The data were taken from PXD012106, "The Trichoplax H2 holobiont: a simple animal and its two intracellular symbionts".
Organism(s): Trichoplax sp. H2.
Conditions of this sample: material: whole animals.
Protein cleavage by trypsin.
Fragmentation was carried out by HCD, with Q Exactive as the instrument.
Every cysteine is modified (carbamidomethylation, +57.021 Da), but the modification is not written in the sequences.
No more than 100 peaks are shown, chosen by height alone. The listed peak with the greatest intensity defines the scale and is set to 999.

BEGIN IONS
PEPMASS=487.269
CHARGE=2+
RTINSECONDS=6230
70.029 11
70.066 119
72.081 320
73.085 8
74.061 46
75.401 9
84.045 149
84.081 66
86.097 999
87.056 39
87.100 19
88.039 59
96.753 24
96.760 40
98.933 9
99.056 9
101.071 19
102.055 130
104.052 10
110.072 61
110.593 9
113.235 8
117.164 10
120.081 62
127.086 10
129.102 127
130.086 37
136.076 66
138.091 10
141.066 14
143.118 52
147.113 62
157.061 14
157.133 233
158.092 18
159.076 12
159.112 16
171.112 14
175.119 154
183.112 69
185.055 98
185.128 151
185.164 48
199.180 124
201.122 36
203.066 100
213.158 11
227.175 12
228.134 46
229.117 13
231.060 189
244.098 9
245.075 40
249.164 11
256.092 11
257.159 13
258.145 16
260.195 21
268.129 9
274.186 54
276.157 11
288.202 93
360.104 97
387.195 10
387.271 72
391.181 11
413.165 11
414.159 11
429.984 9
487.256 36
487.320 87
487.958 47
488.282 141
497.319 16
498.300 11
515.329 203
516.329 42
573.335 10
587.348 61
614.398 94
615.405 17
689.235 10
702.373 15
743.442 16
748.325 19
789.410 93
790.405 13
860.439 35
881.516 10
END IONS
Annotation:
y1 +R 175.12
y2 +L 288.20
y5 +VAE 587.35
y6 +D 702.37
y7 +S 789.41
y8 +A 860.44
b2 +LA 185.13
y1-NH3 158.09
a2 157.13
int(AS-H2O) 141.07
int(VA-CO) 143.12
int(AS) 159.08
int(VA) 171.11
int(SD-H2O) 185.06
int(SD) 203.07
immonium V 72.08
immonium E-H2O 84.05
immonium L/I 86.10
immonium D 88.04
immonium E 102.06
immonium V isotope 73.09
immonium L/I isotope 87.10
What it could be:
- LASDVAELR 0.99
Monoisotopic mass: 972.5240 Da; Share of listed intensity explained: 52%; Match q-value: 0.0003; From protein: IST1 homolog (TRIADDRAFT_52631, B3RJH8); Residues: 79-87; Precursor neutral mass: 972.523 Da
Probable co-eluting peptide: DDEVQIVR (2+, m/z 487.25): b2 231.06, y2 274.19, b3 360.10, y3 387.27, y4 515.33, y5 614.40, y6 743.44